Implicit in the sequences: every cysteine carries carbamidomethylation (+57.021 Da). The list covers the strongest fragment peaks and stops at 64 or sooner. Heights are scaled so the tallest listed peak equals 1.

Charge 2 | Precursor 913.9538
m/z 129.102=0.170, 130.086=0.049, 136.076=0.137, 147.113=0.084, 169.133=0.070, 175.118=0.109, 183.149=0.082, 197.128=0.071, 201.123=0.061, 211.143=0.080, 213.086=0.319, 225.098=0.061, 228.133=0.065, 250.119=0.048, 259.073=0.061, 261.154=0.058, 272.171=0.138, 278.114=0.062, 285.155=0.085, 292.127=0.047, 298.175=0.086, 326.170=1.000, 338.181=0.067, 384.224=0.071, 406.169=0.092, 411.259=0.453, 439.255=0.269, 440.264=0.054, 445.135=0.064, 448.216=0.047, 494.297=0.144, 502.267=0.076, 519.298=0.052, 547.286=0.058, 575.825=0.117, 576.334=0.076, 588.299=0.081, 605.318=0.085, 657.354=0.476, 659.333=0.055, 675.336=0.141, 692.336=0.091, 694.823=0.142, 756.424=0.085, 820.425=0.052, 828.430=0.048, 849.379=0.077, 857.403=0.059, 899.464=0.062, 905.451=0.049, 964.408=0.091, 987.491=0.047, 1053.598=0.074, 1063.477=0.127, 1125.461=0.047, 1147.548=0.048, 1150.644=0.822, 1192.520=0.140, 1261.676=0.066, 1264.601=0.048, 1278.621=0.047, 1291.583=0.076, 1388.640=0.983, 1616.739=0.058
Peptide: LPDIPVEVDEDEETVK (good, 90%)
Mods: none
Elemental formula: C79H127N17O32
Precursor mass error: +5.3 ppm
Explained intensity: 53%
Bond coverage: 11 of 15
Assigned peaks: 129.102: y1-H2O | 130.086: y1-NH3 | 147.113: y1 | 169.133: int PV-CO | 183.149: a2 | 197.128: int PV | 201.123: int TV | 211.143: b2 | 213.086: int PD | 298.175: a3 | 326.170: b3 | 411.259: a4 | 439.255: b4 | 605.318: y5 | 694.823: y12 2+ | 849.379: y7 | 857.403: y15 2+ | 964.408: y8 | 1063.477: y9 | 1192.520: y10 | 1291.583: y11 | 1388.640: y12 | 1616.739: y14

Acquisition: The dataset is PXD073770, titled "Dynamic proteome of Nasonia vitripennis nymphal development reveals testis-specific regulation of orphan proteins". Sample species: Nasonia vitripennis. Digestion protease: trypsin. What were the spectra measured on? Q Exactive HF.